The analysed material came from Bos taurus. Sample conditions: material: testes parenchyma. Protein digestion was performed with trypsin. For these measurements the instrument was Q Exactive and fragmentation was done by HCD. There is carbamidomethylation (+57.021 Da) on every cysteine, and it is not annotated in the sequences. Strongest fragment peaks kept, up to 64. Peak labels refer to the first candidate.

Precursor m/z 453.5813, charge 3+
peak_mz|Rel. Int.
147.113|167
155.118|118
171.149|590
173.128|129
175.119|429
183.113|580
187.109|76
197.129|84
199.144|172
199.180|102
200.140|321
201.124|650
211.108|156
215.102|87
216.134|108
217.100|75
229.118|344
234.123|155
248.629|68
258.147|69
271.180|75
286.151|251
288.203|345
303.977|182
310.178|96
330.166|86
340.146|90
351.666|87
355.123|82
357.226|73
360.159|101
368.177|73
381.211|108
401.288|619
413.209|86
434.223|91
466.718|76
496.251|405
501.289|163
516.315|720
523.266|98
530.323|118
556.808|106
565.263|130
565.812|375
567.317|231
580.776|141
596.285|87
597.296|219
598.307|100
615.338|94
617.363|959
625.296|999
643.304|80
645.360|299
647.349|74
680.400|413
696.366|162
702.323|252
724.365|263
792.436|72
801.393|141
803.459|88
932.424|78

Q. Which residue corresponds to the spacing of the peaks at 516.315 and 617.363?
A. The difference is 101.048, which corresponds to threonine (T), residue mass 101.048.

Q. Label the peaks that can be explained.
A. 175.12 = y1+, 288.20 = y2+, 401.29 = y3+, 516.32 = y4+, 617.36 = y5+, 501.29 = y8++, 565.81 = y9++, 229.12 = b2+, 643.30 = b5+, 556.81 = y9-H2O++, 211.11 = b2-H2O+, 496.25 = b4-H2O+, 248.63 = b4-H2O++, 625.30 = b5-H2O+, 724.37 = b6-H2O+, 413.21 = b7-H2O++, 201.12 = a2+, 330.17 = a3+, 286.15 = ER internal

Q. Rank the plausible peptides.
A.
1. EVEREVTDLLR (firm, 99%)
Probably co-isolated: VVDLMVHMASKE, 3+, precursor 453.56. Ions: 199.14 = b2+, 434.22 = y4+, 565.26 = y5+, 702.32 = y6+, 801.39 = y7+